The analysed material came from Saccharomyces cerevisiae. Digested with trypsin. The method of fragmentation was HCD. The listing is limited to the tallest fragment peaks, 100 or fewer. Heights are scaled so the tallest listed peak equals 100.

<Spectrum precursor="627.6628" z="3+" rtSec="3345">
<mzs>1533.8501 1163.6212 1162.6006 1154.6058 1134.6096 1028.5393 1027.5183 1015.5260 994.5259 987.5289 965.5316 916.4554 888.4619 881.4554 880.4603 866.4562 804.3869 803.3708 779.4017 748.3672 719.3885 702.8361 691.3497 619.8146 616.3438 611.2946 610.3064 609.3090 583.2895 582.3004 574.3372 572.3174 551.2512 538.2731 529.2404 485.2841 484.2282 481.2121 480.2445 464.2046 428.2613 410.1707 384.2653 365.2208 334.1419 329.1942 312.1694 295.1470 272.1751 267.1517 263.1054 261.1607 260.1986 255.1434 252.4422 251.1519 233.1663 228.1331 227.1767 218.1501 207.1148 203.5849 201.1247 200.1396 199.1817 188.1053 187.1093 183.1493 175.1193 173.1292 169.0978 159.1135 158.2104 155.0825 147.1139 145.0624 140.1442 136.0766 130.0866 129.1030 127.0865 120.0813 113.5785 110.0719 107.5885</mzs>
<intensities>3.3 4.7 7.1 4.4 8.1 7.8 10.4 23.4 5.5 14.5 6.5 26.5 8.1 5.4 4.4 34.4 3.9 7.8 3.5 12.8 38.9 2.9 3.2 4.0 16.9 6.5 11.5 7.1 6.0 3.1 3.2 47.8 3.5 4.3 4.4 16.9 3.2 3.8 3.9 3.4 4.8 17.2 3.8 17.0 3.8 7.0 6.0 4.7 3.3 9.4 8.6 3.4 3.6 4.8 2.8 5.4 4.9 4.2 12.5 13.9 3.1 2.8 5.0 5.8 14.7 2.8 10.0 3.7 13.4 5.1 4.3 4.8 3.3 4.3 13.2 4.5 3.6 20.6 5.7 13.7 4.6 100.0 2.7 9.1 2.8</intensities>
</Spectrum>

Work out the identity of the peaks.
mz,ion
175.1193,y1 +R
272.1751,y2 +P
329.1942,y3 +G
428.2613,y4 +V
485.2841,y5 +G
572.3174,y6 +S
719.3885,y7 +F
866.4562,y8 +F
965.5316,y9 +V
691.3497,b5
748.3672,b6 +G
916.4554,b8 +PA
1015.5260,b9 +V
1162.6006,b10 +F
255.1434,y2-NH3
312.1694,y3-NH3
888.4619,a8
987.5289,a9
127.0865,int(GP-CO)
145.0624,int(SG)
155.0825,int(GP)
169.0978,int(PA)
267.1517,int(FF-CO)
295.1470,int(FF)
120.0813,imm F
136.0766,imm Y

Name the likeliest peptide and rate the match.
IYREEGPAVFFSGVGPR - 99%

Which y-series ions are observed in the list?
y1, y2, y3, y4, y5, y6, y7, y8 and y9.

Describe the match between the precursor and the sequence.
The theoretical m/z is 627.6600, which gives an error of +4.5 ppm.

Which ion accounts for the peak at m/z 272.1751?
m/z: 272.1751 | Ion: y2 | Description: the last 2 residues (PR), charge 1+